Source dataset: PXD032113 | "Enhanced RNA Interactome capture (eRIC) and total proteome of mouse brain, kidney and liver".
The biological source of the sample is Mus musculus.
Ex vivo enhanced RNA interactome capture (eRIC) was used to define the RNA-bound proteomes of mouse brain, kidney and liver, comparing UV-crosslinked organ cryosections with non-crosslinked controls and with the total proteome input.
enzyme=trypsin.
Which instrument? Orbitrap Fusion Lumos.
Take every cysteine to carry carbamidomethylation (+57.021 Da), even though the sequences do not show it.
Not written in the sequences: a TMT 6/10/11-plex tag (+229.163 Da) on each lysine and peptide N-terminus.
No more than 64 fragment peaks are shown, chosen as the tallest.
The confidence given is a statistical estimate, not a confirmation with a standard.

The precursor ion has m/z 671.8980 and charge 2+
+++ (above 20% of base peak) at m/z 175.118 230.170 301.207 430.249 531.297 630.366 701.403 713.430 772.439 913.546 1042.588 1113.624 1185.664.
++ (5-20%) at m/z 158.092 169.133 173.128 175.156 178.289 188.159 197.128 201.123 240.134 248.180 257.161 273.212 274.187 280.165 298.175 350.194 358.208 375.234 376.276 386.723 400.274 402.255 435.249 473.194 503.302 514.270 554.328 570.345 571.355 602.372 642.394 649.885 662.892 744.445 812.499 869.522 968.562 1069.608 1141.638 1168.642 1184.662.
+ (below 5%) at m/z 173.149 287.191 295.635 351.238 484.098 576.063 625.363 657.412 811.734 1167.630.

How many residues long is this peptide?
A total of 11 residues.

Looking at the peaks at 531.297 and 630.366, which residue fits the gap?
The spacing comes out at 99.069. That corresponds to valine (V), residue mass 99.068.

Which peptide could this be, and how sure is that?
1. AETVAAPVTVR (near certain, 99%)

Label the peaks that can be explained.
b6: 772.44
cleaved tag: 230.17
b5: 701.40
y1: 175.12
y9: 913.55
b4: 630.37
b1: 301.21
b3: 531.30
y7: 713.43
b2: 430.25
y10: 1042.59
y8: 812.50
y5: 571.36
a1: 273.21
a2: 402.26
y5-NH3: 554.33
precursor-H2O^2: 662.89
y3-NH3: 358.21
internal PVT-H2O: 280.17
b8: 968.56
internal TV-CO: 173.13
y1-NH3: 158.09
internal TV: 201.12
y6: 642.39
b9: 1069.61
a6: 744.45
a3: 503.30
a4: 602.37
internal PVT: 298.18
internal PV-CO: 169.13
y3: 375.23
internal PV: 197.13
y2-NH3: 257.16
internal AAP: 240.13
y2: 274.19
y6-NH3: 625.36